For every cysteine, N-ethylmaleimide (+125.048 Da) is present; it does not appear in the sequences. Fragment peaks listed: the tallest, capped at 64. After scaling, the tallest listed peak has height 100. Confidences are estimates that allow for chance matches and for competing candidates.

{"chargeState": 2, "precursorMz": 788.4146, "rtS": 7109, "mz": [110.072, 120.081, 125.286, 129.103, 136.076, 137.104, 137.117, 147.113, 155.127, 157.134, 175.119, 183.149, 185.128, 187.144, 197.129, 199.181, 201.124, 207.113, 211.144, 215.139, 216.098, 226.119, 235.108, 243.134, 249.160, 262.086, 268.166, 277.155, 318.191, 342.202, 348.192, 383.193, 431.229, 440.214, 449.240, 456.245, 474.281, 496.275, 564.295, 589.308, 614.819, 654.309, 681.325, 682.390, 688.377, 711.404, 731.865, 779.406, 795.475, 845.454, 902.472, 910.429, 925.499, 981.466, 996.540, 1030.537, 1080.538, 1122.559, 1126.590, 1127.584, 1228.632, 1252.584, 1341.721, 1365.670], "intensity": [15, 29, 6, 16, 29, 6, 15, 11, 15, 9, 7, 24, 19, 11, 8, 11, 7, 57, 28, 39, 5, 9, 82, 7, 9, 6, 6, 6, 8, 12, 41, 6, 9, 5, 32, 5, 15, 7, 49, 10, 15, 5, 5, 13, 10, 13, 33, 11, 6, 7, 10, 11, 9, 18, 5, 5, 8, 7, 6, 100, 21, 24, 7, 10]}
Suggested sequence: LPIGDVATQYFADR(+10.01)
Probability: 90%
Mods: a heavy SILAC label on R14
Elemental formula: C65[13C]6H108N14[15N]4O22
Monoisotopic mass: 1574.7968 Da
Error: +11.3 ppm
Bond coverage: 8 of 13
Source protein: T-complex protein 1 subunit eta (CCT7, Q9VHL2)
Protein positions: 292-305
Precursor neutral mass: 1574.815 Da
Fragment matches: 120.08 (imm(F)), 136.08 (imm(Y)), 183.15 (a2), 185.13 (y1), 211.14 (b2), 268.17 (internal-PIG), 383.19 (internal-PIGD), 496.28 (b5), 681.33 (y5), 731.87 (y13 2+), 779.41 (prec-H2O 2+), 910.43 (y7), 981.47 (y8), 1080.54 (y9), 1252.58 (y11), 1365.67 (y12)

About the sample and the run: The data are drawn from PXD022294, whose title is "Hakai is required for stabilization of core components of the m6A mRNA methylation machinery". Derived from Drosophila melanogaster. Sample details: strain: S2R+; material: cells; silac mix: Hakai knockdown (heavy) vs lacZ control knockdown (light), forward. Enzyme: trypsin. Acquired on Q Exactive Plus with HCD.